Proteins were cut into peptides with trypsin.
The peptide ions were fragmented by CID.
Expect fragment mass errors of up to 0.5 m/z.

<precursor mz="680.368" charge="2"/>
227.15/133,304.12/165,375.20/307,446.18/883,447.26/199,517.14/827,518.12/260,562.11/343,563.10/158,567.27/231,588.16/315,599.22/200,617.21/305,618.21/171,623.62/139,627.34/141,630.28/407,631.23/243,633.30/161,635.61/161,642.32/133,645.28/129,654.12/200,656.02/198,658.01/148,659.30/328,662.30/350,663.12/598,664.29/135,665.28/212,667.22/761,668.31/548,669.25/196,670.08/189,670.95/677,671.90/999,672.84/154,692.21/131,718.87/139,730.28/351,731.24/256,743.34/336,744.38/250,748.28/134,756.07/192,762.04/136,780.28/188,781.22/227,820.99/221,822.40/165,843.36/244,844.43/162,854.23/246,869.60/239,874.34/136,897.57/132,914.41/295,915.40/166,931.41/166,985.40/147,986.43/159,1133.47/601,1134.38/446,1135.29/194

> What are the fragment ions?
227.15 b2
304.12 y2
375.20 y3
446.18 y4
447.26 y4 isotope
517.14 y5
518.12 y5 isotope
567.27 y11++
599.22 b6-H2O
617.21 b6
630.28 y6
670.95 parent-H2O++
730.28 b7
743.34 y7
843.36 b8
844.43 b8 isotope
874.34 y8
914.41 b9
915.40 b9 isotope
931.41 y9
985.40 b10
1133.47 y11
1134.38 y11 isotope

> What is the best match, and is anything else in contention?
1. IISDGMLLAAAER (99%)

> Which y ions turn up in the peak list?
y2, y3, y4, y5, y6, y7, y8, y9 and y11.

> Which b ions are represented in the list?
b2, b6, b7, b8, b9 and b10.